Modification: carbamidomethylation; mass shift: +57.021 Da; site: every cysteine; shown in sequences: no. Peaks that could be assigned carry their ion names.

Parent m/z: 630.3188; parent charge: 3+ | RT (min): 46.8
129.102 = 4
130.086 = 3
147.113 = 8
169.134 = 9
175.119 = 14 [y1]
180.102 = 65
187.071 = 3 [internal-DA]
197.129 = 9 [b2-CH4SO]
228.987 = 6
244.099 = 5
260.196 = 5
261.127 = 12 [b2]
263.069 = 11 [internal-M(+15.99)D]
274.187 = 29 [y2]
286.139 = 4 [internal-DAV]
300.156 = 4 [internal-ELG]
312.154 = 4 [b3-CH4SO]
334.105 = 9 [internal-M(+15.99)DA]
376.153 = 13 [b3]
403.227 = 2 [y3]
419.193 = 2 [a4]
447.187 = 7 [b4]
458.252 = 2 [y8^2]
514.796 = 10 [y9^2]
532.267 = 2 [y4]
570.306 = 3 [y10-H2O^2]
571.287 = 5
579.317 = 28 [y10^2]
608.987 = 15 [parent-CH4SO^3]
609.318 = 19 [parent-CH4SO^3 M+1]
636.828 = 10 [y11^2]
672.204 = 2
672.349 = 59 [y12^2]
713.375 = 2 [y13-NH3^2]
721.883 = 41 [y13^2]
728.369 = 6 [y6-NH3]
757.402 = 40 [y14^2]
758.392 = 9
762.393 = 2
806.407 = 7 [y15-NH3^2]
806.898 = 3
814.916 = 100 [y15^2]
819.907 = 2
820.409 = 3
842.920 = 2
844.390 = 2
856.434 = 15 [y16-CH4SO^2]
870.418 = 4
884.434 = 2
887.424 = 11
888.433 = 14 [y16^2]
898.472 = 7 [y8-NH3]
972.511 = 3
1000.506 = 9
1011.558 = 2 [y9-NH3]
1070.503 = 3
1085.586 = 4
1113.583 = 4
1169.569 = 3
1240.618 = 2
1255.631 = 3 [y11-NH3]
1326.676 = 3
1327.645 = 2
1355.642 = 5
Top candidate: LM(+15.99)DAVADELGLGREEVR 99%
Modifications: oxidation on M2
Monoisotopic mass: 1887.9360 Da
Error: -0.8 ppm
Share of listed intensity explained: 73%
Backbone bonds with an ion: 13 of 16
Order not shown by the fragments: G10-R13

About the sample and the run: Sample details: organism: Metallosphaera javensis; material: whole cells; treatment: none (host monoculture). Proteolytic enzyme: trypsin. How were the spectra acquired? On Orbitrap Exploris 480, using HCD.